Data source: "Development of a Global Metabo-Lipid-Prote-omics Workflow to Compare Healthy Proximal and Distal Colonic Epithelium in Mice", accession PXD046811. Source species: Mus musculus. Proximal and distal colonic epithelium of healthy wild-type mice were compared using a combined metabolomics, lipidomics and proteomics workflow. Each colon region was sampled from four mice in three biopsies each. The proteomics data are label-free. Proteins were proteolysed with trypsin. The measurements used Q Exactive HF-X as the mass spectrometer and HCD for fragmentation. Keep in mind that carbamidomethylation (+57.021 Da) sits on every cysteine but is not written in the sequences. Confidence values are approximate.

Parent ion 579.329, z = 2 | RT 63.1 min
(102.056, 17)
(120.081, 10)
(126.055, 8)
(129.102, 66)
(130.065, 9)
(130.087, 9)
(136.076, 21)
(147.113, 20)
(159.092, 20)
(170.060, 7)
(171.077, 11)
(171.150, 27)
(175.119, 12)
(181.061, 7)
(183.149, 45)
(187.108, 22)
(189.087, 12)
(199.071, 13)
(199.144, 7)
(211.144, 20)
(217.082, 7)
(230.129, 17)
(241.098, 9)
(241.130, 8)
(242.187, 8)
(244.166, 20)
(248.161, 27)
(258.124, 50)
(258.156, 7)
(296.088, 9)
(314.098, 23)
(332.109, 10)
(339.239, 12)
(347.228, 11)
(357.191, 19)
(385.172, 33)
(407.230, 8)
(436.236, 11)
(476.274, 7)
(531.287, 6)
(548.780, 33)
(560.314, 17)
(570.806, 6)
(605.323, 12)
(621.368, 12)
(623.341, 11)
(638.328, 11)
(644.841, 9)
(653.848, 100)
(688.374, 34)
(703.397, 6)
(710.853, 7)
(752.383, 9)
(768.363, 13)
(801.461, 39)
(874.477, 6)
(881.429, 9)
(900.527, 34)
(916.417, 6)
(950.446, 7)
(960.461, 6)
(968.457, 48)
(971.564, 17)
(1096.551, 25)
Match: WAVIQSQAVR, probability 90%
Mods: none; Calculated mass: 1156.6353 Da; Share of listed intensity explained: 23%; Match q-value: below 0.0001; Taxon: Mus musculus; Precursor neutral mass: 1156.643 Da; Order taken from the database: S6-V9
Annotation: 175.12 -> y1 | 560.31 -> y5 | 688.37 -> y6 | 801.46 -> y7 | 900.53 -> y8 | 971.56 -> y9 | 258.12 -> b2 | 357.19 -> b3 | 230.13 -> a2 | 570.81 -> precursor-NH3 2+ | 159.09 -> imm. W
Probable second peptide in the scan: ESDVPLKSEEFEVTK, 3+, precursor 579.63. Ions: 147.11 -> y1 | 217.08 -> b2 | 248.16 -> y2 | 332.11 -> b3 | 347.23 -> y3 | 476.27 -> y4 | 623.34 -> y5 | 752.38 -> y6 | 881.43 -> y7 | 968.46 -> y8 | 1096.55 -> y9